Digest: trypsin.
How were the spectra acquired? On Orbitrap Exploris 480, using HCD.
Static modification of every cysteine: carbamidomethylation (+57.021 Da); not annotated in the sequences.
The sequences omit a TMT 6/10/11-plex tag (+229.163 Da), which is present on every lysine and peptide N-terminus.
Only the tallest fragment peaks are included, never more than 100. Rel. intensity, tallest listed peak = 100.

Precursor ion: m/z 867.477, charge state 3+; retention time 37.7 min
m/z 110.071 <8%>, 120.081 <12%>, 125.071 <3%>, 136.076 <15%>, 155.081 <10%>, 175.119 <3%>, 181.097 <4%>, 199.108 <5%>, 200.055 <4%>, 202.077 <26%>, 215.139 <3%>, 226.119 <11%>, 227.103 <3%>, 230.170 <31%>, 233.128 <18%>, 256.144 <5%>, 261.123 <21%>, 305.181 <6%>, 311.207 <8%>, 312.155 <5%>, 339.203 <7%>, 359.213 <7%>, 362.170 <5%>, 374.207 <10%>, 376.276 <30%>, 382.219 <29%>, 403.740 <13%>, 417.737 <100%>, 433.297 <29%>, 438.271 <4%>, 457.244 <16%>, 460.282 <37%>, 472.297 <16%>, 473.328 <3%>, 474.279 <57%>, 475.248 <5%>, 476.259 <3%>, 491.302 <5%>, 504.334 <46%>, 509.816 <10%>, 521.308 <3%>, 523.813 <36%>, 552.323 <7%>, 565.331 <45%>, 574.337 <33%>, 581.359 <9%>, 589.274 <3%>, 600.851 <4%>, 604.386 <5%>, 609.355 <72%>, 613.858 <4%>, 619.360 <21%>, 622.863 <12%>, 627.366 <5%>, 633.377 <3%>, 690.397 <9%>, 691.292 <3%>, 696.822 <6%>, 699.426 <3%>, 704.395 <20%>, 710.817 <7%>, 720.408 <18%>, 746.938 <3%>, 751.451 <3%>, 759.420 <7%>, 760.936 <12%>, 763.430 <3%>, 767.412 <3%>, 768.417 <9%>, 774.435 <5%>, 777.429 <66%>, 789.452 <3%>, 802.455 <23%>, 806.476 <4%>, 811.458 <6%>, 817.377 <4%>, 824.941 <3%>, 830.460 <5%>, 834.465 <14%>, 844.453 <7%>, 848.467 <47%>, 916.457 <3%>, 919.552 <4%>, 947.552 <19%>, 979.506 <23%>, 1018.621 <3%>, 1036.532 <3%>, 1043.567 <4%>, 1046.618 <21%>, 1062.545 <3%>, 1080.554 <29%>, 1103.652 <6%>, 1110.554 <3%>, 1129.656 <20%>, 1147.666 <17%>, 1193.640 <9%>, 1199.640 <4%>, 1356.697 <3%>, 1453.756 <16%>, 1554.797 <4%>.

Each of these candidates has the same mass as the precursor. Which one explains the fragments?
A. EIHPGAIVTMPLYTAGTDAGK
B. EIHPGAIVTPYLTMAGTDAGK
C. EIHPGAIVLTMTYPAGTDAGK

Answer: B
Count of matched b and y ions: 23 for A, 31 for B and 21 for C.

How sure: 99%
Peaks accounted for:
376.276  y1
433.297  y2
504.334  y3
619.360  y4
720.408  y5
777.429  y6
848.467  y7
979.506  y8
1080.554  y9
1193.640  y10
1356.697  y11
1453.756  y12
1554.797  y13
359.213  b1
472.297  b2
609.355  b3
305.181  b3++
763.430  b5
382.219  b5++
834.465  b6
417.737  b6++
947.552  b7
474.279  b7++
1046.618  b8
523.813  b8++
1147.666  b9
574.337  b9++
622.863  b10++
704.395  b11++
760.936  b12++
811.458  b13++
759.420  y6-H2O
830.460  y7-H2O
1062.545  y9-H2O
1129.656  b9-H2O
565.331  b9-H2O++
613.858  b10-H2O++
802.455  b13-H2O++
581.359  a3
806.476  a6
919.552  a7
1018.621  a8
155.081  internal PG
181.097  internal TP-H2O
199.108  internal TP
215.139  internal LT
226.119  internal PGA
233.128  internal PY-CO
261.123  internal PY
339.203  internal PGAI
362.170  internal TPY
374.207  internal PYL
438.271  internal PGAIV
110.071  Imm-H
136.076  Imm-Y
230.170  cleaved tag